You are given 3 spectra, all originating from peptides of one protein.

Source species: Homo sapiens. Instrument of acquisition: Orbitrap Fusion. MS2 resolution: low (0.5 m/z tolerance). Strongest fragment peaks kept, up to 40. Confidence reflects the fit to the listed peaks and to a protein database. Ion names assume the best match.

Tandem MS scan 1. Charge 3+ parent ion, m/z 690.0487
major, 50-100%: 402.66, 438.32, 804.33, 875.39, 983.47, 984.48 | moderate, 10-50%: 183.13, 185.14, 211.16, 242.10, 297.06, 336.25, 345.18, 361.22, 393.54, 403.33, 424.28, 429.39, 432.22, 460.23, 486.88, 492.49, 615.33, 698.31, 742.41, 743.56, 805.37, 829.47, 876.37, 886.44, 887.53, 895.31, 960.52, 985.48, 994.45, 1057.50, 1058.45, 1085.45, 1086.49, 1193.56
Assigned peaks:
185.14: y3++
742.41: y6+
829.47: y7+
886.44: y8+
983.47: y9+
492.49: y9++
1193.56: y11+
361.22: b3+
460.23: b4+
345.18: b6++
804.33: b7+
402.66: b7++
875.39: b8+
438.32: b8++
486.88: b9++
1085.45: b10+
432.22: a4+
743.56: y6+ isotope
805.37: b7+ isotope
876.37: b8+ isotope
887.53: y8+ isotope
984.48: y9+ isotope
1086.49: b10+ isotope
Shortlist: {"R(+10)GHVTQDAPIPGSPLYTIK(+8)": "99%"}

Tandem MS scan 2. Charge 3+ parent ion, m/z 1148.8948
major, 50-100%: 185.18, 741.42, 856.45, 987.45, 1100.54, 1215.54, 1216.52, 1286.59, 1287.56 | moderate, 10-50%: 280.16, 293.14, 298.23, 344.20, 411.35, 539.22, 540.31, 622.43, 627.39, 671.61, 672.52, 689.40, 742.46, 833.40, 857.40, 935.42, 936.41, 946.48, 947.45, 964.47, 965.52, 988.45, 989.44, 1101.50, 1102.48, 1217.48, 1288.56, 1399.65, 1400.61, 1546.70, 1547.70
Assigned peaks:
185.18: y1+
298.23: y2+
411.35: y3+
540.31: y4+
627.39: y5+
741.42: y6+
856.45: y7+
987.45: y8+
1100.54: y9+
1215.54: y10+
1286.59: y11+
1399.65: y12+
1546.70: y13+
964.47: b8+
280.16: y2-H2O+
344.20: b3-H2O+
833.40: b7-H2O+
946.48: b8-H2O+
1400.61: b24-H2O++
622.43: b5+ or b11-H2O++
742.46: y6+ isotope
857.40: y7+ isotope
965.52: b8+ isotope
988.45: y8+ isotope
1101.50: y9+ isotope
1216.52: y10+ isotope
1287.56: y11+ isotope
1547.70: y13+ isotope
Shortlist: {"FTLMEQTLPVTVYEMDFLADLMDNSELIR(+10)": "99%"}

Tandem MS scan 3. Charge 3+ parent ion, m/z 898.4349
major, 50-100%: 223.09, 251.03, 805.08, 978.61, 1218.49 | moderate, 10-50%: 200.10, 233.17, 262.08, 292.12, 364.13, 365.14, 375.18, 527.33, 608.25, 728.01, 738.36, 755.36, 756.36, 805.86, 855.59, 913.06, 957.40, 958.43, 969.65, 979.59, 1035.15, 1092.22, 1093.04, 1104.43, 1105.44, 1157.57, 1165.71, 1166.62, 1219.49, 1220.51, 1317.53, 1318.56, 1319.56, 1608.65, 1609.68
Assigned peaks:
527.33: y5+
755.36: y7+
957.40: y9+
1104.43: y10+
1218.49: y11+
1317.53: y12+
728.01: y13++
1608.65: y15+
805.08: y15++
855.59: y16++
913.06: y17++
978.61: y18++
1035.15: y19++
1092.22: y20++
1165.71: y21++
251.03: b2+
364.13: b3+
223.09: a2+
608.25: y6-H2O+ or b5-NH3+
969.65: y18-H2O++ or b17++
958.43: y9+ isotope
1105.44: y10+ isotope
1219.49: y11+ isotope
1318.56: y12+ isotope
1609.68: y15+ isotope
Shortlist: {"SYLFNIMDTPGHVNFSDEVTAGLR(+10)": "99%"}

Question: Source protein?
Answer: 116 kDa U5 small nuclear ribonucleoprotein component (EFTUD2, Q15029).

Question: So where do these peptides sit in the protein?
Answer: FTLMEQTLPVTVYEMDFLADLMDNSELIR (102-130), SYLFNIMDTPGHVNFSDEVTAGLR (197-220), RGHVTQDAPIPGSPLYTIK (854-872).

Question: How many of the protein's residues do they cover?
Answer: That is 72 of 972 residues, so 7%.